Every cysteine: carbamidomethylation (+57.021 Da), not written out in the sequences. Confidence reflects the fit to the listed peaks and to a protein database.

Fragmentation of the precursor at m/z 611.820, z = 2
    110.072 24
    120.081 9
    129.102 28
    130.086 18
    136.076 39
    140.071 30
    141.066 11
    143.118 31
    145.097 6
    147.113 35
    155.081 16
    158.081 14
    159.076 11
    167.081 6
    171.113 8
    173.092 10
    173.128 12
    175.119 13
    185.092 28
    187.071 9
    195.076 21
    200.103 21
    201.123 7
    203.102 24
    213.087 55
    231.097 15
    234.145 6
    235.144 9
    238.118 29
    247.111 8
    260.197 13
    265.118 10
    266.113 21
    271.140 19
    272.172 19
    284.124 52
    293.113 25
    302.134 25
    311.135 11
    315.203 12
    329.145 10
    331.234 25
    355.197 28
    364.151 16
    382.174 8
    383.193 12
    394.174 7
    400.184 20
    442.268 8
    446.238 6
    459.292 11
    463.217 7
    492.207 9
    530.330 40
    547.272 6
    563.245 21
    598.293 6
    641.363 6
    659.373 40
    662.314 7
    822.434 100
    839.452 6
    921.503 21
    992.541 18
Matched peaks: 147.113 is y1+ +K, 260.197 is y2+ +I, 331.234 is y3+ +A, 459.292 is y4+ +Q, 530.330 is y5+ +A, 659.373 is y6+ +E, 822.434 is y7+ +Y, 921.503 is y8+ +V, 992.541 is y9+ +A, 231.097 is b2+ +ET, 302.134 is b3+ +A, 129.102 is y1-H2O+, 130.086 is y1-NH3+, 442.268 is y4-NH3+, 641.363 is y6-H2O+, 213.087 is b2-H2O+, 284.124 is b3-H2O+, 383.193 is b4-H2O+, 203.102 is a2+, 143.118 is int AV-CO, 145.097 is int TA-CO, 155.081 is int TA-H2O, 171.113 is int AV, 173.092 is int TA, 200.103 is int AQ, 265.118 is int YE-CO, 271.140 is int AQA, 293.113 is int YE, 311.135 is int EAQ-H2O, 329.145 is int EAQ, 364.151 is int YEA, 400.184 is int EAQA, 463.217 is int AVYE, 492.207 is int YEAQ, 136.076 is Y immonium
Proposed peptide: ETAVYEAQAIK
Conf.: 99%
Could also be: none in contention
PTMs: none; Matched intensity: 67%; Backbone bonds with an ion: 9 of 10; Observed mass: 1221.625 Da; Residues the ladder does not order: E1-T2

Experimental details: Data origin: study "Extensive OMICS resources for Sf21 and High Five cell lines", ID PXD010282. Species listed for the study: Spodoptera frugiperda and Trichoplusia ni. Recorded for this sample: strain: Sf21; material: cells; extract: tryptic peptides, high pH reversed-phase prefractionated; method: MaxQuant Andromeda peak list, HCD FTMS. Proteolysis was carried out with trypsin. Fragments with a clear isotope pattern were recalculated as singly charged ions.